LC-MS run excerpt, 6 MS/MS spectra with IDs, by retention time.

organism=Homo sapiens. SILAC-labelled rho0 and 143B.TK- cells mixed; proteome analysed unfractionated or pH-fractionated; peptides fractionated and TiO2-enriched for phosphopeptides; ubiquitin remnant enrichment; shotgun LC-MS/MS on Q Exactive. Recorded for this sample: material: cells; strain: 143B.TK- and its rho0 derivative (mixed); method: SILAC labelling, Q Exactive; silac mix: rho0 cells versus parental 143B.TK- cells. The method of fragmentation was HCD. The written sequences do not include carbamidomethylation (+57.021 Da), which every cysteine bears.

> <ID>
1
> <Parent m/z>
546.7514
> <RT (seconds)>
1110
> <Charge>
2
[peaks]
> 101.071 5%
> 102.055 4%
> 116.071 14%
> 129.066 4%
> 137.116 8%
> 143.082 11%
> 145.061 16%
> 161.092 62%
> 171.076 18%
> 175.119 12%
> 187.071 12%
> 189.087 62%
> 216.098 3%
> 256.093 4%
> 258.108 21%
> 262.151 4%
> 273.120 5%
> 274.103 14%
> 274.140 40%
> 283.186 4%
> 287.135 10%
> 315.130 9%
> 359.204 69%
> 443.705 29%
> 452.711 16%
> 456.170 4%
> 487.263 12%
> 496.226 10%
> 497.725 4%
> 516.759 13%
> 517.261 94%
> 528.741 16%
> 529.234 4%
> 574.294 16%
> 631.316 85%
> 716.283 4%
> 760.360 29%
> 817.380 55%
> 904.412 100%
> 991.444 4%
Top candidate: TSSGEGSQPSR
Probability correct: 99%
PTMs: none; Calculated mass: 1091.4843 Da; Matched intensity: 75%; Precursor neutral mass: 1091.488 Da
Ions assigned: 175.119 = y1 +R | 262.151 = y2 +S | 359.204 = y3 +P | 487.263 = y4 +Q | 574.294 = y5 +S | 631.316 = y6 +G | 760.360 = y7 +E | 817.380 = y8 +G | 904.412 = y9 +S | 452.711 = y9++ | 991.444 = y10 +S | 496.226 = y10++ | 189.087 = b2 +TS | 443.705 = y9-H2O++ | 171.076 = b2-H2O | 258.108 = b3-H2O | 315.130 = b4-H2O | 716.283 = b8-H2O | 161.092 = a2 | 145.061 = SG internal | 187.071 = GE internal | 216.098 = SQ internal | 256.093 = SGE-H2O internal | 273.120 = GSQ internal | 274.103 = SGE internal | 101.071 = imm(Q) | 102.055 = imm(E)

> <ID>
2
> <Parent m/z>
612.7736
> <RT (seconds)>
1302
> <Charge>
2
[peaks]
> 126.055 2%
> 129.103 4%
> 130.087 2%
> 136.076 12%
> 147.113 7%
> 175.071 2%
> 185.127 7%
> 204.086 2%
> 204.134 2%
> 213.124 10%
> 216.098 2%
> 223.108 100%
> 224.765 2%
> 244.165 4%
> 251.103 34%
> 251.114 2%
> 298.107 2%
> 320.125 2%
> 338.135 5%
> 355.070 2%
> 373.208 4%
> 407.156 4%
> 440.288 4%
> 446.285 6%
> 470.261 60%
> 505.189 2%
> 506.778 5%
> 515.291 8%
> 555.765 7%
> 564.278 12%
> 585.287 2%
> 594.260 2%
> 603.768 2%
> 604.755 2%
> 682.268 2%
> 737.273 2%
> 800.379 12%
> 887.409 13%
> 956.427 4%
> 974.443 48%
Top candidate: SYSSSQDPPEK
Probability correct: 99%
PTMs: none; Calculated mass: 1223.5306 Da; Matched intensity: 79%; Precursor neutral mass: 1223.533 Da
Ions assigned: 147.113 = y1 +K | 373.208 = y3 +PE | 470.261 = y4 +P | 585.287 = y5 +D | 800.379 = y7 +SQ | 887.409 = y8 +S | 974.443 = y9 +S | 251.103 = b2 +SY | 338.135 = b3 +S | 129.103 = y1-H2O | 130.087 = y1-NH3 | 956.427 = y9-H2O | 320.125 = b3-H2O | 407.156 = b4-H2O | 737.273 = b7-H2O | 223.108 = a2 | 603.768 = precursor-H2O++ | 175.071 = SS internal | 216.098 = SQ internal | 136.076 = imm(Y)

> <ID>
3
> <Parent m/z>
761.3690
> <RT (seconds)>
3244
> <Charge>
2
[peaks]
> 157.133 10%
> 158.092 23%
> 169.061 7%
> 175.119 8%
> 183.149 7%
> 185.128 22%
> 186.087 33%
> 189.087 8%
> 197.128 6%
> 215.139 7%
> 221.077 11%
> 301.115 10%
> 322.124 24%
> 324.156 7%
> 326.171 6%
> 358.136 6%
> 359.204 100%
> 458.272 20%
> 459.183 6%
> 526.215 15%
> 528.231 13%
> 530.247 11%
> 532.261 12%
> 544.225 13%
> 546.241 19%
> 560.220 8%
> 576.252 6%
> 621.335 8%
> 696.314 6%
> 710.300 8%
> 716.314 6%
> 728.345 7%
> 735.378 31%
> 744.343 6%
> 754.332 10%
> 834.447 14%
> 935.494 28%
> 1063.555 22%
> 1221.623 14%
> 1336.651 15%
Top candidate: NADGTQTVNYVPSR
Probability correct: 99%
PTMs: none; Calculated mass: 1520.7219 Da; Matched intensity: 59%; Precursor neutral mass: 1520.723 Da
Ions assigned: 175.119 = y1 +R | 359.204 = y3 +PS | 458.272 = y4 +V | 621.335 = y5 +Y | 735.378 = y6 +N | 834.447 = y7 +V | 935.494 = y8 +T | 1063.555 = y9 +Q | 1221.623 = y11 +GT | 1336.651 = y12 +D | 186.087 = b2 +NA | 301.115 = b3 +D | 358.136 = b4 +G | 459.183 = b5 +T | 169.061 = b2-NH3 | 158.092 = a2 | 197.128 = VP internal

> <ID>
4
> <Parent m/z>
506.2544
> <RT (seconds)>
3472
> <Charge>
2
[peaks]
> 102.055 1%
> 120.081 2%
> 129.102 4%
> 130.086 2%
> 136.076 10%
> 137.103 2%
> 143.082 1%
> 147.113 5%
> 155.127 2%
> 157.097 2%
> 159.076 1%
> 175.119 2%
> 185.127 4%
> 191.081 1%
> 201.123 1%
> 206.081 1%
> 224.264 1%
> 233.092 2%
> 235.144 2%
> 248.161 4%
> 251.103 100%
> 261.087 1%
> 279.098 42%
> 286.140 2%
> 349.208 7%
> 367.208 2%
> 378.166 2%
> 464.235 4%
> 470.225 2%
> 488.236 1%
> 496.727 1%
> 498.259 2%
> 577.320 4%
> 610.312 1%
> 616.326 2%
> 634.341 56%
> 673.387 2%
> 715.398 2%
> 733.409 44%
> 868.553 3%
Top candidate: DYVGLDTTK
Probability correct: 99%
PTMs: none; Calculated mass: 1010.4920 Da; Matched intensity: 89%; Precursor neutral mass: 1010.494 Da
Ions assigned: 147.113 = y1 +K | 248.161 = y2 +T | 349.208 = y3 +T | 464.235 = y4 +D | 577.320 = y5 +L | 634.341 = y6 +G | 733.409 = y7 +V | 367.208 = y7++ | 279.098 = b2 +DY | 378.166 = b3 +V | 129.102 = y1-H2O | 130.086 = y1-NH3 | 616.326 = y6-H2O | 715.398 = y7-H2O | 261.087 = b2-H2O | 251.103 = a2 | 157.097 = VG internal | 286.140 = GLD internal | 136.076 = imm(Y)

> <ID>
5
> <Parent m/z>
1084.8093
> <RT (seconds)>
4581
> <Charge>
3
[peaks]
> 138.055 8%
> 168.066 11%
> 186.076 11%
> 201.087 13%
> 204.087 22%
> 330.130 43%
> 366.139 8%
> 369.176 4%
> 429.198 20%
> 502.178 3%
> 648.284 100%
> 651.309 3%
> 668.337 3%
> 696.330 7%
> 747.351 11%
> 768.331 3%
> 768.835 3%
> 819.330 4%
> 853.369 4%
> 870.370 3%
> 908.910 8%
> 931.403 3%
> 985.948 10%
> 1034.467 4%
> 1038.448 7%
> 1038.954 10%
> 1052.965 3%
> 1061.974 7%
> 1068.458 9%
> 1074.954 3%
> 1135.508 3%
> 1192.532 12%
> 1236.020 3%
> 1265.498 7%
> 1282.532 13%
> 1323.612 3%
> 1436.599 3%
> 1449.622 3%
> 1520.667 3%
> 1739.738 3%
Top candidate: AEQNGPVDGQGDNPGPQAAEQGTDTAVPSDSDK
Probability correct: 90%
PTMs: none; Calculated mass: 3251.4087 Da; Matched intensity: 52%; Precursor neutral mass: 3251.406 Da
Ions assigned: 648.284 = y6 | 747.351 = y7 +V | 1034.467 = y10 +DTA | 1135.508 = y11 +T | 1192.532 = y12 +G | 1449.622 = y14 +EQ | 1520.667 = y15 +A | 908.910 = y18++ +PQA | 985.948 = y20++ +PG | 201.087 = b2 +AE | 696.330 = b7 | 1282.532 = b13 | 1436.599 = b15 +PG | 1265.498 = b13-NH3 | 668.337 = a7 | 369.176 = GPVD internal | 502.178 = PSDSD internal

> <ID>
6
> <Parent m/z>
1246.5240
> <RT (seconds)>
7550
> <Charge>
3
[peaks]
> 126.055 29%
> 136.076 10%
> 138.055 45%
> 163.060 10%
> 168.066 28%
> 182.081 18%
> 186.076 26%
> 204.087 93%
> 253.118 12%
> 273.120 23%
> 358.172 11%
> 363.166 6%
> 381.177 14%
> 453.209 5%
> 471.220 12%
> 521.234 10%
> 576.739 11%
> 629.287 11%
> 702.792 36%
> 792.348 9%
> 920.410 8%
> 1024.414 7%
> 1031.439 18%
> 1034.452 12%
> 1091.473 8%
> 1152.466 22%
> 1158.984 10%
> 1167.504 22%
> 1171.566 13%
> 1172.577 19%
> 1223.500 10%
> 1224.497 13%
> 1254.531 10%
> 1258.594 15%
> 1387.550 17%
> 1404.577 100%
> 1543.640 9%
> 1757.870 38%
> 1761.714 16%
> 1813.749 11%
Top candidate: TGNPTGTYQNGYDSTQQYGSNVPNMHNGMNQQAY
Probability correct: 90%
PTMs: none; Calculated mass: 3736.5543 Da; Matched intensity: 43%; Precursor neutral mass: 3736.550 Da
Ions assigned: 182.081 = y1 +Y | 253.118 = y2 +A | 381.177 = y3 +Q | 1404.577 = y12 | 702.792 = y12++ | 273.120 = b3 +TGN | 471.220 = b5 +PT | 629.287 = b7 +GT | 792.348 = b8 +Y | 920.410 = b9 +Q | 1034.452 = b10 +N | 1091.473 = b11 +G | 1254.531 = b12 +Y | 1813.749 = b17 | 363.166 = y3-H2O | 1387.550 = y12-NH3 | 453.209 = b5-H2O | 358.172 = TQQ internal | 521.234 = TQQY internal | 136.076 = imm(Y)